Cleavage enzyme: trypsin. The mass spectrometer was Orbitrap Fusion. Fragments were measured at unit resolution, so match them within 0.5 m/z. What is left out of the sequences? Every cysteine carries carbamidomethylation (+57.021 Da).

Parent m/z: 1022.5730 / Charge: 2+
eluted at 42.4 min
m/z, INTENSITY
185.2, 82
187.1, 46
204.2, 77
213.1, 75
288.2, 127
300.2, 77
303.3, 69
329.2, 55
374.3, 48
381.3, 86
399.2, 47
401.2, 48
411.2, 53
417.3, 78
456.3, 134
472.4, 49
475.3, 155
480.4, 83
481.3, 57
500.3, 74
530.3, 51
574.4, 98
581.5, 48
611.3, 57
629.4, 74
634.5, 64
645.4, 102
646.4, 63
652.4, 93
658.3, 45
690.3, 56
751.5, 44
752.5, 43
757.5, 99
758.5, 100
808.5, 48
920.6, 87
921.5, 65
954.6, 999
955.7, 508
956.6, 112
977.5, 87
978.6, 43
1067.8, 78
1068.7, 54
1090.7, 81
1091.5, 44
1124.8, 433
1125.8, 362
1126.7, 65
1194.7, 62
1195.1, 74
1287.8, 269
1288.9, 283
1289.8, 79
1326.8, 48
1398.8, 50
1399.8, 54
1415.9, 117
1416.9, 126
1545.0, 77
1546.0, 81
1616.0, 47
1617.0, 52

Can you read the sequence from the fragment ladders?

The neutral mass is 2043.131 Da for the 2+ precursor at m/z 1022.5730.

Reading the y ions from the C-terminus, with water plus a proton (19.018) as the start:
y2 204.2: +185.2 = a gap consistent with A + N, or G + K/Q
y3 303.3: +99.1 = V
y4 374.3: +71.0 = A
y5 475.3: +101.0 = T
y6 574.4: +99.1 = V
y7 645.4: +71.0 = A
y8 758.5: +113.1 = L/I
y10 954.6: +196.1 = a gap consistent with P + V
y11 1067.8: +113.2 = L/I
y12 1124.8: +57.0 = G
y13 1287.8: +163.0 = Y
y14 1415.9: +128.1 = K/Q
y15 1545.0: +129.1 = E
y16 1616.0: +71.0 = A
Step from the last y ion to MH+: 428.1 = a gap of unknown composition

The b ions, taken from the N-terminus, build up from a proton (1.007):
b2 213.1: +212.1 = a gap consistent with D + P, or L/I + V
b3 300.2: +87.1 = S
b5 500.3: +200.1 = a gap consistent with A + E, or L/I + S, or T + V
b6 629.4: +129.1 = E
b7 757.5: +128.1 = K/Q
b8 920.6: +163.1 = Y
b9 977.5: +56.9 = G
b10 1090.7: +113.2 = L/I
b(n) 1399.8: +309.1 = a gap of unknown composition

The complement of y 1616.0 lies 128.9 from b 300.2: E

Together the steps give [212.1]SEAE(K/Q)YGL[196.1]LAVTAV[185.2], with each open stretch written as its mass. L = Leu or Ile.

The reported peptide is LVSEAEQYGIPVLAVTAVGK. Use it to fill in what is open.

212.1: LV, 212.152 by calculation
196.1: PV, 196.121 by calculation
185.2: GK, 185.116 by calculation
Its calculated mass is 2043.125 Da, and the precursor gives 2043.131.

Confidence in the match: 0.99
Ions assigned:
185.2: a2
187.1: y2-17
204.2: y2
213.1: b2
300.2: b3
303.3: y3
374.3: y4
401.2: a4
411.2: b4-18
472.4: a5
475.3: y5
500.3: b5
574.4: y6
611.3: b6-18
629.4: b6
645.4: y7
757.5: b7
758.5: y8
808.5: y16(2+)
920.6: b8
921.5: b8 iso1
954.6: y10
955.7: y10 iso1
977.5: b9
978.6: b9 iso1
1067.8: y11
1068.7: y11 iso1
1090.7: b10
1091.5: b10 iso1
1124.8: y12
1125.8: y12 iso1
1287.8: y13
1398.8: y14-17
1399.8: b13
1415.9: y14
1416.9: y14 iso1
1545.0: y15
1546.0: y15 iso1
1616.0: y16
1617.0: y16 iso1